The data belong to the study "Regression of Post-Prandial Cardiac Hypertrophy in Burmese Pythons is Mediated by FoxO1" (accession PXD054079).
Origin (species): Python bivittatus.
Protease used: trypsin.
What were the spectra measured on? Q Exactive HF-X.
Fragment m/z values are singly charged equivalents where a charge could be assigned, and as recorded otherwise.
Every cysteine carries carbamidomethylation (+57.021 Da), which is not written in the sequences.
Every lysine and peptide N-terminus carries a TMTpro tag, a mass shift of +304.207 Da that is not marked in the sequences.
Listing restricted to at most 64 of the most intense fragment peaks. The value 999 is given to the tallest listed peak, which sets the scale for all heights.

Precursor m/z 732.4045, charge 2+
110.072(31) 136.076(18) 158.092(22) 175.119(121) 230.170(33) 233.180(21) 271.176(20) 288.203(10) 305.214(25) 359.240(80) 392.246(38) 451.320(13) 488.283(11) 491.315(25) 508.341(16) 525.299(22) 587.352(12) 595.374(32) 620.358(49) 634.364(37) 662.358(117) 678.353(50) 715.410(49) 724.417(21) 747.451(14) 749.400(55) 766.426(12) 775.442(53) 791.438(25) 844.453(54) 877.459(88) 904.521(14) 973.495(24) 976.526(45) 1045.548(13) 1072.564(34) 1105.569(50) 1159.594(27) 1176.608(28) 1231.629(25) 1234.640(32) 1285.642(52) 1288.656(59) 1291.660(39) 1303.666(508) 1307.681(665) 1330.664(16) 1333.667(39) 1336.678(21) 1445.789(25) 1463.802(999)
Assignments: y1 +R (175.119), y2 +L (288.203), y3 +A (359.240), y4 +E (488.283), y5 +V (587.352), y6 +Q (715.410), y7 +E (844.453), y8 +E (973.495), y9 +V (1072.564), b1 +S (392.246), b2 +V (491.315), b3 +E (620.358), b4 +E (749.400), b5 +Q (877.459), b6 +V (976.526), b7 +E (1105.569), b8 +A (1176.608), y1-NH3 (158.092), y2-NH3 (271.176), prec (1463.802), whole tag (305.214)
Putative peptide: SVEEQVEALR, 0.99
Modifications: only the fixed ones
Elemental formula: C56[13C]7H107N15[15N]2O22
Monoisotopic mass: 1462.7952 Da
Precursor error: -0.5 ppm
Intensity explained: 47%
Source protein: Glucosidase 2 subunit beta (PRKCSH, A0A9F2MX64)
Protein positions: 171-180
Protein's organism: Python bivittatus
Neutral mass: 1462.794 Da